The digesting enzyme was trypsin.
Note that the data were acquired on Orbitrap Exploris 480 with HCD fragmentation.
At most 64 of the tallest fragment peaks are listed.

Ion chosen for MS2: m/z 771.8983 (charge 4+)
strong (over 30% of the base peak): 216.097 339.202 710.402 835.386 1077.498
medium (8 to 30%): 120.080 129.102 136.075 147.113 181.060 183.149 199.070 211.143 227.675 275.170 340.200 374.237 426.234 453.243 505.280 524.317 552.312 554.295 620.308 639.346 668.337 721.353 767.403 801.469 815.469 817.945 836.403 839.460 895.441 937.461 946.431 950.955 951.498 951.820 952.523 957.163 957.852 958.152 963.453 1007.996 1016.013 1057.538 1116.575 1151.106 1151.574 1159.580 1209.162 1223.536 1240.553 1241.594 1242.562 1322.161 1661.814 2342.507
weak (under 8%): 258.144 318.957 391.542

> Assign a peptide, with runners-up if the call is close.
SQPLQNVSTVLQKPNPLYNQNTDMVQK [99%]

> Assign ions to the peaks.
- y1-H2O, 129.102
- Y immonium, 136.075
- y1, 147.113
- internal PL-CO, 183.149
- b2-NH3, 199.070
- internal PL, 211.143
- b2, 216.097
- y2-NH3, 258.144
- y2, 275.170
- internal QPL, 339.202
- internal KPN, 340.200
- y3, 374.237
- b4, 426.234
- internal PLQN, 453.243
- y4, 505.280
- internal PLQNV, 552.312
- b5, 554.295
- y5, 620.308
- internal PLQNVS, 639.346
- b6, 668.337
- y6, 721.353
- b7, 767.403
- b15^2+, 817.945
- y7, 835.386
- y15^2+, 895.441
- b9-H2O, 937.461
- y8-NH3, 946.431
- y16-NH3^2+, 950.955
- y25^3+, 957.163
- y8, 963.453
- y17^2+, 1016.013
- y9, 1077.498
- b20-H2O^2+, 1116.575
- y20^2+, 1159.580
- y10-NH3, 1223.536
- y10, 1240.553
- y14, 1661.814

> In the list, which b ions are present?
b2, b4, b5, b6, b7 and b15.

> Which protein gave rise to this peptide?
Isoform 2 of Clathrin interactor 1 (CLINT1, Q14677-2), residues 441 to 467.